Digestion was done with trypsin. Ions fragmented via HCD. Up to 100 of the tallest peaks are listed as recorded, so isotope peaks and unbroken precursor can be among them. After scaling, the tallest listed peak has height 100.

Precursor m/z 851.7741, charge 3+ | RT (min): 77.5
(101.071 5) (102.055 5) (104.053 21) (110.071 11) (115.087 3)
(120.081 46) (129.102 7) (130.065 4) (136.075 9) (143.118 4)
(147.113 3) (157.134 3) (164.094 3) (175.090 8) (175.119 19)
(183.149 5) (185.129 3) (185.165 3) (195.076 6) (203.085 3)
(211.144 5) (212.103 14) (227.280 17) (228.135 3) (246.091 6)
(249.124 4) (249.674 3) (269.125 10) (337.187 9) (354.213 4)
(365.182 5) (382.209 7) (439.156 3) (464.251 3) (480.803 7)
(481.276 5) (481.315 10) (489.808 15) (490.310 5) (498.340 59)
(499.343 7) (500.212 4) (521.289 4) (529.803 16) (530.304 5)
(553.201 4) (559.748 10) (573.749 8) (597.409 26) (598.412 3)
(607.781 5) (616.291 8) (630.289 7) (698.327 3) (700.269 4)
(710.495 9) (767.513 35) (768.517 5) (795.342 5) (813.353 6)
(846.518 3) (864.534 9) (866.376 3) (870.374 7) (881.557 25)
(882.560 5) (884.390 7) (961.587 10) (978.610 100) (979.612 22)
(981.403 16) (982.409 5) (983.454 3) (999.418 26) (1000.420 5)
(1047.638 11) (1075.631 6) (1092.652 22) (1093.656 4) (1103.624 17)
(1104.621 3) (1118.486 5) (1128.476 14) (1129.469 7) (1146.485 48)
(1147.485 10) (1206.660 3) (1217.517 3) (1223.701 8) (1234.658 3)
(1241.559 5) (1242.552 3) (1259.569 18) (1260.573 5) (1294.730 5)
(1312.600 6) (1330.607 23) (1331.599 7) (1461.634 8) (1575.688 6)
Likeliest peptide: EFGINHDADFLAMNPNGLVPLLR (confident, 99%)
Modified residues: none; Monoisotopic mass: 2552.2846 Da; Error: +6.2 ppm; Share of listed intensity explained: 80%; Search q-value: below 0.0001
Annotation: a1 102.055, Imm-M 104.053, Imm-H 110.071, Imm-F 120.081, int(LA-28) 157.134, int(AM-28) 175.090, y1 175.119, int(PL-28) 183.149, int(LA) 185.129, int(AM) 203.085, int(PL) 211.144, int(NP) 212.103, int(IN) 228.135, int(MN) 246.091, a2 249.124, y4(2+) 249.674, int(PNG) 269.125, int(PNGL) 382.209, int(HDAD) 439.156, int(PNGLV) 481.276, y4-17 481.315, y9(2+) 489.808, y9(2+) 13C 490.310, y4 498.340, y4 13C 499.343, b9(2+) 500.212, b10(2+) 573.749, y5 597.409, y5 13C 598.412, b11(2+) 630.289, b6 698.327, y6 710.495, y7 767.513, y7 13C 768.517, b7-18 795.342, b7 813.353, y8-17 864.534, b8-18 866.376, y8 881.557, y8 13C 882.560, b8 884.390, y9-17 961.587, y9 978.610, y9 13C 979.612, b9-18 981.403, b9-18 13C 982.409, b9 999.418, b9 13C 1000.420, y10-17 1075.631, y10 1092.652, y10 13C 1093.656, a10 1118.486, b10-18 1128.476, b10 1146.485, b10 13C 1147.485, y11-17 1206.660, y11 1223.701, b11-18 1241.559, b11-18 13C 1242.552, b11 1259.569, b11 13C 1260.573, y12 1294.730, b12-18 1312.600, b12 1330.607, b12 13C 1331.599, b14 1575.688